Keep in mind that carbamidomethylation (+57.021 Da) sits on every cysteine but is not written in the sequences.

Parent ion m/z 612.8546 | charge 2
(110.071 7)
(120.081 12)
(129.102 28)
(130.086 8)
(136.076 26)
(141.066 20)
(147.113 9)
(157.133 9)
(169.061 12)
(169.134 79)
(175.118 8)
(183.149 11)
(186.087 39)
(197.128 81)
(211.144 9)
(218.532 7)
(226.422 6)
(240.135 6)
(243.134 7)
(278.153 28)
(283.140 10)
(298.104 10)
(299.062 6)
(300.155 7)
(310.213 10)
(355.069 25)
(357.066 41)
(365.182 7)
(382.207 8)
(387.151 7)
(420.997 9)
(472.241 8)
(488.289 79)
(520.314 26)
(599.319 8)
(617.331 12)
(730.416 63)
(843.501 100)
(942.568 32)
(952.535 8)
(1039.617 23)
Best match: ANPVILEPIMK
Conf.: 0.99
Modified residues: none
Chemical formula: C56H97N13O15S
Calculated mass: 1223.6948 Da
Intensity explained: 75%
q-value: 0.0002
Neutral mass: 1223.695 Da
Assignments: y1 = 147.113, y2 = 278.153, y4 = 488.289, y5 = 617.331, y6 = 730.416, y7 = 843.501, y8 = 942.568, y9 = 1039.617, y9 2+ = 520.314, b2 = 186.087, b3 = 283.140, b4 = 382.207, y1-H2O = 129.102, y1-NH3 = 130.086, y5-H2O = 599.319, b2-NH3 = 169.061, b4-NH3 = 365.182, internal-PV-CO = 169.134, internal-PI-CO = 183.149, internal-PV = 197.128, internal-PI = 211.144, internal-LE = 243.134, internal-PVI = 310.213

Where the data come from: The origin of the sample is Nautilia sp. PV-1. Experimental condition: strain: PV-1; material: cells; genome: NZ_CP026530. Proteins were cut into peptides with trypsin. Instrument for these spectra: Q Exactive HF.